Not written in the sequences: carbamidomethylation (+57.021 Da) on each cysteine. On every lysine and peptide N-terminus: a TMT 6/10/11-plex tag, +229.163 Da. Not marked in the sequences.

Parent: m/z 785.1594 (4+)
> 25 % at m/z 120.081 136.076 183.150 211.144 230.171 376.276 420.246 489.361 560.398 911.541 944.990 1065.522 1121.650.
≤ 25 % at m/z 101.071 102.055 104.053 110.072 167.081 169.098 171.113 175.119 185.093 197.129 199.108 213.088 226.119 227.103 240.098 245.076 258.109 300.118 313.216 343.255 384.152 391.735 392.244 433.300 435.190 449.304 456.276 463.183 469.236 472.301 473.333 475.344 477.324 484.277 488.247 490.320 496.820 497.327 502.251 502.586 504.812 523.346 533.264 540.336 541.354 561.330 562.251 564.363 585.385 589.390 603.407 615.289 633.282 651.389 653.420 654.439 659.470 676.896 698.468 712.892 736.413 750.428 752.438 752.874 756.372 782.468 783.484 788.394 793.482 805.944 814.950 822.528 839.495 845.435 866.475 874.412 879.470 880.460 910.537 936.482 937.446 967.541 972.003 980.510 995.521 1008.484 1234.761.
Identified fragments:
376.276 y1+
477.324 y2+
651.389 y4+
752.438 y5+
866.475 y6+
995.521 y7+
676.896 y8++
750.428 y9++
814.950 y10++
879.470 y11++
944.990 y12++
980.510 y13++
1065.522 b8+
805.944 y10-H2O++
936.482 y12-NH3++
972.003 y13-NH3++
540.336 b3-H3PO4+
653.420 b4-H3PO4+
782.468 b5-H3PO4+
967.541 b8-H3PO4+
240.098 int. EGA-H2O
258.109 int. EGA
101.071 imm Q
102.055 imm E
104.053 imm M
120.081 imm F
230.171 tag ion
Peptide call: QLS[+79.9663]LEGAGLAMEEFKENTSSTK (prob. 0.95)
PTMs: phosphorylation on S3
Molecular formula: C124[13C]12H225N29[15N]3O47PS
Theoretical neutral mass: 3136.5972 Da
Matched intensity: 35%
Bonds covered: 13 of 21
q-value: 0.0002
Protein match: Synergin gamma (Synrg, Q5SV85)
Measured neutral mass: 3136.608 Da
Order not shown by the fragments: Q1-G8

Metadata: Species of origin: Mus musculus. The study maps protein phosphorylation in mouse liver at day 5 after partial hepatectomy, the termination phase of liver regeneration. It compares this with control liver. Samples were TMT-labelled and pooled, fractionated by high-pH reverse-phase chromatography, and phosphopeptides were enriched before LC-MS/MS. Recorded for this sample: material: liver; extract: phosphopeptides (IMAC enrichment). Digestion: trypsin. Instrument and fragmentation method: Q Exactive Plus, HCD.